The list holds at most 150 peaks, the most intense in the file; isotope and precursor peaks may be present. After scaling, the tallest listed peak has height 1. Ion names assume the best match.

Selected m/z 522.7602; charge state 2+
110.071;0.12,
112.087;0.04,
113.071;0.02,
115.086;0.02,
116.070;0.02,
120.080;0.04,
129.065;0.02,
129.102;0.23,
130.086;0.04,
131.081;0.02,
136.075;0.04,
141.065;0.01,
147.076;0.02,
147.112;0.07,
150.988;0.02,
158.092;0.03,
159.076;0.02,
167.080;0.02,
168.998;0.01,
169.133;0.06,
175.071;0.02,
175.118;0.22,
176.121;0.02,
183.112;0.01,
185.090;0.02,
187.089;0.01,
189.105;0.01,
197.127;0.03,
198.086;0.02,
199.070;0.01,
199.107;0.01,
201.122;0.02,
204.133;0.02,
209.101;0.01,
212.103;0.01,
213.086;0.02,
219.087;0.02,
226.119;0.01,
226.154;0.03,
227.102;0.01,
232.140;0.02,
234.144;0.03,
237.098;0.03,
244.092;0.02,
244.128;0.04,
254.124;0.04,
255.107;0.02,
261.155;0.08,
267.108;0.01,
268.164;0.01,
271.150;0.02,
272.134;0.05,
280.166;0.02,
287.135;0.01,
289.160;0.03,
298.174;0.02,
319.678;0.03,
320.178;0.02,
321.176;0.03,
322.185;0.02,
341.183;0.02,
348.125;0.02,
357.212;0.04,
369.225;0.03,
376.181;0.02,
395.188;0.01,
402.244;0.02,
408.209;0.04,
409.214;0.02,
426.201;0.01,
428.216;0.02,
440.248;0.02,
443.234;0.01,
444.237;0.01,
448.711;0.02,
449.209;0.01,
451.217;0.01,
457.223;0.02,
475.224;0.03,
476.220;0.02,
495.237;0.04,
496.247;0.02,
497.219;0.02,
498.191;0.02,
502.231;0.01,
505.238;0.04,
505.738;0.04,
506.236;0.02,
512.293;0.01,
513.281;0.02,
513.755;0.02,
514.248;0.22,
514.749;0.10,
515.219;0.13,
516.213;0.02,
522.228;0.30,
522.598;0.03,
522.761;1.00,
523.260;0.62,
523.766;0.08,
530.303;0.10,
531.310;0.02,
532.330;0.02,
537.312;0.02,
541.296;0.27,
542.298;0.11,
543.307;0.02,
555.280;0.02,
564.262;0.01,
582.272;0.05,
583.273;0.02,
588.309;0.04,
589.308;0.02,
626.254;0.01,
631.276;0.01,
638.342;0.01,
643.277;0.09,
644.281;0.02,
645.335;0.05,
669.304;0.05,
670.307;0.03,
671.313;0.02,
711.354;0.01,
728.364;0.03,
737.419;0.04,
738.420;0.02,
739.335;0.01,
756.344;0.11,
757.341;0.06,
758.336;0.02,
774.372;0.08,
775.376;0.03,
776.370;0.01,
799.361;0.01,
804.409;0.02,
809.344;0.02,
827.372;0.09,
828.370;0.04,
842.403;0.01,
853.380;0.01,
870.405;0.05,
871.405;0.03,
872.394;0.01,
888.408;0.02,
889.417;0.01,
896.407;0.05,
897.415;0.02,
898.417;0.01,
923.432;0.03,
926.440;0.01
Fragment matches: y1 at 175.118, y2 at 289.160, y3 at 402.244, y4 at 530.303, y5 at 645.335, y6 at 774.372, b2 at 271.150, b4 at 515.219, b5 at 643.277, b7 at 870.405, y1-NH3 at 158.092, y2-NH3 at 272.134, y4-H2O at 512.293, y4-NH3 at 513.281, y7-NH3++ at 457.223, b2-NH3 at 254.124, b4-NH3 at 498.191, b5-NH3 at 626.254, b6-NH3 at 739.335, b7-NH3 at 853.380, a7 at 842.403, parent-H2O++ at 513.755, parent-NH3++ at 514.248, parent++ at 522.761, immonium R-NH3 at 112.087, y1 iso1 at 176.121, parent-NH3++ iso1 at 514.749, parent++ iso1 at 523.260, parent++ iso2 at 523.766, y4 iso1 at 531.310, b5 iso1 at 644.281, y6 iso1 at 775.376, b7 iso1 at 871.405
Top candidate: NREDQINR
Reliability: 0.99
Alternatives: none found
Modifications: none | Formula: C40H69N17O16 | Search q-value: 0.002 | From protein: Large ribosomal subunit protein uL30 (RPL7, P18124) | Location: 235-242 | Organism: Homo sapiens | Observed mass: 1043.506 Da | Stretches of unproven order: N1-R2

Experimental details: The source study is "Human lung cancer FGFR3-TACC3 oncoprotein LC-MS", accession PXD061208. The analysed material came from Homo sapiens. Recorded for this sample: strain: A549; material: cell lysate immunoprecipitate; genotype: FGFR3 overexpression; extract: anti-FLAG immunoprecipitation. Enzyme used for proteolysis: trypsin. The spectra come from Orbitrap Exploris 480, and fragmentation was by HCD.